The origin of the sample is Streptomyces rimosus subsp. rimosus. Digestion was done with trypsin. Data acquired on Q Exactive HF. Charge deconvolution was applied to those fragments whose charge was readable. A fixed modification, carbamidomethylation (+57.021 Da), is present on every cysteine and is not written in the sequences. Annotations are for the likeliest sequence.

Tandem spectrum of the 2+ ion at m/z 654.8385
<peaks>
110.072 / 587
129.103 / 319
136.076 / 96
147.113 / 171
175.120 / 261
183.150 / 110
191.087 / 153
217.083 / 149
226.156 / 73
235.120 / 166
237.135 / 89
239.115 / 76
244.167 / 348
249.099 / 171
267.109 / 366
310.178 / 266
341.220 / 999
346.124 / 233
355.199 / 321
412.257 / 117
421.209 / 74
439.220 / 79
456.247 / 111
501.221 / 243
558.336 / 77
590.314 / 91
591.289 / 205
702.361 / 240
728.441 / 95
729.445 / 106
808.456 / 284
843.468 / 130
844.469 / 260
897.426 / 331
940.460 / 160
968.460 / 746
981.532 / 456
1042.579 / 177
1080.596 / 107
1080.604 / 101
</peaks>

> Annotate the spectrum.
- 147.113: y1 +K
- 244.167: y2 +P
- 341.220: y3 +P
- 412.257: y4 +A
- 808.456: y8
- 1042.579: y10 +PH
- 590.314: y11 2+ +H
- 267.109: b2 +(+42.01)-SH
- 501.221: b4 +PH
- 897.426: b8
- 968.460: b9 +A
- 129.103: y1-H2O
- 226.156: y2-H2O
- 249.099: b2-H2O
- 239.115: a2
- 235.120: int HP
- 110.072: imm H

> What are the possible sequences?
(+42.01)-SHPHPELGAPPK
Confidence in the match: 99%
Lower-ranked matches: none

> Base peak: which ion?
Assignment for m/z 341.220: y3, i.e. the last 3 residues (PPK), charge 1+.